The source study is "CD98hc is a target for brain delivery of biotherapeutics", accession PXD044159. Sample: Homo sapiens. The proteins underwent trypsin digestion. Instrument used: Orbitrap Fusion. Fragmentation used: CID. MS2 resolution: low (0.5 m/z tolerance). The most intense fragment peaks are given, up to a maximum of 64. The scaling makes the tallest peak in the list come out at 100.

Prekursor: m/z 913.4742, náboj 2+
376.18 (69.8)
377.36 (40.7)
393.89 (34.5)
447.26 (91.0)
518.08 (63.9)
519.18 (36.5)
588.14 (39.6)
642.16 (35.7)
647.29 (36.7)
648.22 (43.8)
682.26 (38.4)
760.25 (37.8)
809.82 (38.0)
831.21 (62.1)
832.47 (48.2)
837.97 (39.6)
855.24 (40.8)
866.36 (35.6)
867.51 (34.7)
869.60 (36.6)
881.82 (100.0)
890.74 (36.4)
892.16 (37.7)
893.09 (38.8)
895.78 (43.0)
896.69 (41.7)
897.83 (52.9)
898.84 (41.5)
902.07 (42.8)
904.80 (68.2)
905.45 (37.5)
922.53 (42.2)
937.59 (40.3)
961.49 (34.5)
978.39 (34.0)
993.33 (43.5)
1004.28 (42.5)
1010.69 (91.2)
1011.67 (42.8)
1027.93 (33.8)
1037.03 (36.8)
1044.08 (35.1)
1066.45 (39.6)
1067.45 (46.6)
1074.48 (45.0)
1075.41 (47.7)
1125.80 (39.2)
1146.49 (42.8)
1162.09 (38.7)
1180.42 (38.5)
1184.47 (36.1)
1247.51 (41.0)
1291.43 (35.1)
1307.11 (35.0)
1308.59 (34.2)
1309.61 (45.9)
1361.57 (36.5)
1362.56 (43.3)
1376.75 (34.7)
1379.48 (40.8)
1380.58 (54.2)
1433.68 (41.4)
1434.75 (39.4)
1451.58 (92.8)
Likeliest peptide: FFVADTANEALEAAK[+229.1629]
Match probability: 90%
Formula: C80[13C]4H129N18[15N]O26; Monoisotopic mass: 1824.9461 Da; Error: -6.7 ppm; Matched intensity: 16%; Backbone bonds with an ion: 8 of 14; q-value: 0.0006; Protein's organism: Homo sapiens; Observed mass: 1824.934 Da; Residues whose order the peaks leave open: F1-A4, D5-A7, E9-A10
Annotation: 376.18 is y1, 447.26 is y2, 647.29 is y4, 760.25 is y5, 1074.48 is y8, 1361.57 is y11, 866.36 is b8, 1066.45 is b10, 1308.59 is b12, 1379.48 is b13